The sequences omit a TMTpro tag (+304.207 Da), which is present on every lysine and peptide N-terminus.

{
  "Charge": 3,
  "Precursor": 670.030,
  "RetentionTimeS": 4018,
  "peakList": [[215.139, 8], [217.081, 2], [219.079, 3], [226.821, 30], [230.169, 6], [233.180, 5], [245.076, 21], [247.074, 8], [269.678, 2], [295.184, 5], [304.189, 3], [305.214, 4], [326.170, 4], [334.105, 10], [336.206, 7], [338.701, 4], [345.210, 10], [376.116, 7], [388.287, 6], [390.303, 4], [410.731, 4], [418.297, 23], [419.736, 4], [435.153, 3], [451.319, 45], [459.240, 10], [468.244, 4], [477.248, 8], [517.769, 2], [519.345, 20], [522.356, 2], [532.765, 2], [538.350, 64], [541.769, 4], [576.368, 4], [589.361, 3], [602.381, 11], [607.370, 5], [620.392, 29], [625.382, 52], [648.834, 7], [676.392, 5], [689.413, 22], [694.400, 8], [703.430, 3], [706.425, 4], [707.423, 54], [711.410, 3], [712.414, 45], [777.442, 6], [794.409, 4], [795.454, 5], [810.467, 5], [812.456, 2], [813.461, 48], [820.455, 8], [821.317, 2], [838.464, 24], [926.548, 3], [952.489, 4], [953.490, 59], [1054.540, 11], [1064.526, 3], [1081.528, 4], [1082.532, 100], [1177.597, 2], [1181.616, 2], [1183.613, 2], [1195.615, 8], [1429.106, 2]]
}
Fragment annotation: 1082.532: b7 | 538.350: y2 | 953.490: b6 | 707.423: b4 | 625.382: y3 | 813.461: y5 | 451.319: y1 | 712.414: y4 | 620.392: b3 | 838.464: b5 | 418.297: b1 | 689.413: b4-H2O | 245.076: internal-DE | 519.345: b2 | 602.381: b3-H2O | 1054.540: a7 | 334.105: internal-SMD | 247.074: internal-MD | 1195.615: b8 | 694.400: y4-H2O | 215.139: internal-IT | 820.455: b5-H2O | 376.116: internal-MDE | 810.467: a5 | 607.370: y3-H2O | 795.454: y5-H2O | 305.214: cleaved tag | 390.303: a1 | 435.153: internal-TSMD | 304.189: y3-H2O(2+) | 926.548: y6 | 1064.526: b7-H2O | 219.079: internal-SM | 217.081: internal-DE-CO | 269.678: y2(2+) | 1177.597: b8-H2O
Leading candidate: LTTSMDEITSSSK
Reliability: high
Lower-ranked matches: none
Molecular formula: C72[13C]14H148N16[15N]4O31S; Theoretical neutral mass: 2007.0691 Da; Matched intensity: 81%; Backbone bonds with an ion: 12 of 12; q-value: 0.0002; Source protein: Chemotaxis protein (B9G79_03390, A0A1Z3N5B9); Organism: Bdellovibrio bacteriovorus; Precursor neutral mass: 2007.068 Da; Stretches of unproven order: none

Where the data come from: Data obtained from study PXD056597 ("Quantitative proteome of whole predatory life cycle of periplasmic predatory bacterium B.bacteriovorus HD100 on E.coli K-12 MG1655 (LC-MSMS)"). The sample comes from Bdellovibrio bacteriovorus HD100. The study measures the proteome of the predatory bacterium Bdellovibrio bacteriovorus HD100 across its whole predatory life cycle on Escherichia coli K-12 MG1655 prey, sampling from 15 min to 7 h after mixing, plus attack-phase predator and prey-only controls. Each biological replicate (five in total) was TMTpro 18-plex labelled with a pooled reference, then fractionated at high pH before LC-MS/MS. The sample: strain: HD100 and K-12 MG1655; material: cell pellet; genotype: wild type; medium: Ca/HEPES buffer. The proteins underwent trypsin digestion. Source instrument: Orbitrap Fusion Lumos.